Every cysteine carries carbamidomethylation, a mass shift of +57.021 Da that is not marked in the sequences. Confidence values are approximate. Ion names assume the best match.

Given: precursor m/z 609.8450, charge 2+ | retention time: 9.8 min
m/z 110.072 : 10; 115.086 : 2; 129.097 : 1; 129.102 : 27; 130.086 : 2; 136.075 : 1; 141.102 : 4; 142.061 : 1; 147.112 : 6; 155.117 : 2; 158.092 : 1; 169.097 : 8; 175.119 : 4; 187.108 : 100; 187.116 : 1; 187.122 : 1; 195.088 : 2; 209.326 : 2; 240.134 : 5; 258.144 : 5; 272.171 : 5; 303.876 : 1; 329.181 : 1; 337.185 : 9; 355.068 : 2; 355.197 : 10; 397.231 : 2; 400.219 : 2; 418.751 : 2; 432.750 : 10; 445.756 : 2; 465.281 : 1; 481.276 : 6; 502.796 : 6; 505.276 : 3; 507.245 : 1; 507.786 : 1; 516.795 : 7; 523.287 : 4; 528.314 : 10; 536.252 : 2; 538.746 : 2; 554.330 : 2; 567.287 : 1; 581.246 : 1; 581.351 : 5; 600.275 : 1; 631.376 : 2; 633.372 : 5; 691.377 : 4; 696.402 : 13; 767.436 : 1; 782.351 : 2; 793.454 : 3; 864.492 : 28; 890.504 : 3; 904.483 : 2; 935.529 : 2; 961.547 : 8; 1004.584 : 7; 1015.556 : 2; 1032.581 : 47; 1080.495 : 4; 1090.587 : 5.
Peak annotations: y2-H2O (169.097), y2 (187.108), b2-H2O (240.134), b2 (258.144), b3 (329.181), y4-H2O (337.185), y4 (355.197), b8^2+ (397.231), b4 (400.219), b9^2+ (432.750), y10^2+ (445.756), b10^2+ (481.276), internal-PAPAPA (505.276), b11-H2O^2+ (507.786), b11^2+ (516.795), y6 (523.287), b5 (528.314), y8 (691.377), b7 (696.402), b8 (793.454), b9 (864.492), y10 (890.504), b10 (961.547), a11 (1004.584), b11-NH3 (1015.556), b11 (1032.581), y12 (1090.587)
Matches:
1. KEAAKPAPAPAPA - 0.99
PTMs: none
Explained intensity: 72%
Cleavages seen: 10 of 12
Source protein: Myosin light chain 4 (MYL4, P12829)
Protein's organism: Homo sapiens
Specificity: one end was not made by the enzyme
Order taken from the database: P6-A7, P12-A13

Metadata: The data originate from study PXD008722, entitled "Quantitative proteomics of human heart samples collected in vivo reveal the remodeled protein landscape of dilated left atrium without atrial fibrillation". The biological material was derived from Homo sapiens. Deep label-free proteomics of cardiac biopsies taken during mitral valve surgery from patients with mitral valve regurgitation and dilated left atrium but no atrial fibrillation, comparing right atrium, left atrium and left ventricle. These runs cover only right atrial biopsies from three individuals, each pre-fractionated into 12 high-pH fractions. Enzymatic digestion was performed using trypsin. Recorded with HCD fragmentation (instrument: Q Exactive).